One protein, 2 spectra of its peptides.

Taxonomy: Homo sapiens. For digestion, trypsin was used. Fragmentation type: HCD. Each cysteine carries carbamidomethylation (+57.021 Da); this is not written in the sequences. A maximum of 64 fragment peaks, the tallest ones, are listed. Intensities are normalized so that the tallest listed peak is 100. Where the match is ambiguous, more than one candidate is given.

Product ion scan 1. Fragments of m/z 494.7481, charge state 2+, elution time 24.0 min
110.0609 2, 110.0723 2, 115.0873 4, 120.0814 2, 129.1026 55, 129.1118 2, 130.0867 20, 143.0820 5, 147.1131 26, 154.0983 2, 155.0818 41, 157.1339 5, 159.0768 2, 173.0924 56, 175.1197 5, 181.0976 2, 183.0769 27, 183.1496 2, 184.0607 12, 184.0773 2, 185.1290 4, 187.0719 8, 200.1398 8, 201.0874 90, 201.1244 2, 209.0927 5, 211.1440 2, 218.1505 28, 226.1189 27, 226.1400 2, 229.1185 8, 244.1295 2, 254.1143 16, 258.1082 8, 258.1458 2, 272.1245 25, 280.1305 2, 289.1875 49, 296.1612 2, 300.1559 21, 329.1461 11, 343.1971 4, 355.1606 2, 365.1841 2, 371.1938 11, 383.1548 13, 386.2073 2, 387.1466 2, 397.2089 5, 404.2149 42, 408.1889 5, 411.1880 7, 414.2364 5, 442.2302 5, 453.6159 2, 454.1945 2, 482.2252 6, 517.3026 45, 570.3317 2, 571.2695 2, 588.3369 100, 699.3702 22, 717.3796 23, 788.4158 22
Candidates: {"Q[Deamidated]AAEALDAAK": "fairly high, 90%"}
Fragment assignments: 588.34 -> y6 | 201.09 -> b2 | 173.09 -> a2 | 129.10 -> y1-H2O | 289.19 -> y3 | 517.30 -> y5 | 404.21 -> y4 | 218.15 -> y2 | 183.08 -> b2-H2O | 147.11 -> y1 | 272.12 -> b3 | 717.38 -> y7 | 699.37 -> y7-H2O | 788.42 -> y8 | 300.16 -> int(ALD) | 130.09 -> y1-NH3 | 254.11 -> b3-H2O | 383.15 -> b4-H2O | 184.06 -> b2-NH3 | 371.19 -> int(ALDA) | 229.12 -> int(LD) | 258.11 -> int(DAA) | 200.14 -> y2-H2O | 187.07 -> int(DA) | 157.13 -> int(AL-CO) | 143.08 -> int(AA) | 115.09 -> int(AA-CO) | 185.13 -> int(AL) | 454.19 -> b5-H2O | 159.08 -> int(DA-CO) | 244.13 -> a3 | 386.21 -> y4-H2O | 201.12 -> y2-NH3 | 570.33 -> y6-H2O

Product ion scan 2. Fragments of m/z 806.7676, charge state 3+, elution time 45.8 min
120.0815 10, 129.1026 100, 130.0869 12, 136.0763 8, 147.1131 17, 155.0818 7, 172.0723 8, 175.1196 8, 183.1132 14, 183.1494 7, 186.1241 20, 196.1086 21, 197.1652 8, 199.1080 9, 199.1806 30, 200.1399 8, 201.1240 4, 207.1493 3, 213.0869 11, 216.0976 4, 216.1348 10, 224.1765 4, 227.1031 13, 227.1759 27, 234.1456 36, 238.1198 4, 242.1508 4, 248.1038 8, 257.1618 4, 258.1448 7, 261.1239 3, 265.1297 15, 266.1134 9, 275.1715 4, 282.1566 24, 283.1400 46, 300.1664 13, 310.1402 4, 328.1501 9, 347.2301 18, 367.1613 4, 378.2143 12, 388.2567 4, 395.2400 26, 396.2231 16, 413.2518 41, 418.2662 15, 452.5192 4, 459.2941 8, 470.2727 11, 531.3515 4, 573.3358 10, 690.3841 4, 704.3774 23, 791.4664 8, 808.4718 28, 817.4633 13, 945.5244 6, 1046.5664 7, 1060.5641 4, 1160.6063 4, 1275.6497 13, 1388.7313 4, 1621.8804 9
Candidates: {"NGKLGPETPLAMDRFPYLALSK": "high, 99%"}
Fragment assignments: 129.10 -> y1-H2O | 283.14 -> b3-NH3 | 413.25 -> b4 | 234.15 -> y2 | 395.24 -> b4-H2O | 282.16 -> b3-H2O | 186.12 -> int(GK) | 347.23 -> y3 | 147.11 -> y1 | 396.22 -> b4-NH3 | 418.27 -> y4 | 300.17 -> b3 | 227.10 -> int(PE) | 130.09 -> y1-NH3 | 470.27 -> b5 | 120.08 -> immonium F | 216.13 -> y2-H2O | 199.11 -> int(TP) | 328.15 -> int(PET) | 1621.88 -> y14 | 791.47 -> y7 | 172.07 -> b2 | 136.08 -> immonium Y | 155.08 -> int(GP) | 531.35 -> y5 | 310.14 -> int(PET-H2O) | 201.12 -> y4-NH3++ | 261.12 -> int(PY)

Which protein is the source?
Intestinal-type alkaline phosphatase (ALPI, P09923).

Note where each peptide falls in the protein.
QAAEALDAAK (34-43), NGKLGPETPLAMDRFPYLALSK (79-100).

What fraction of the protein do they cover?
32 of its 528 residues (6%).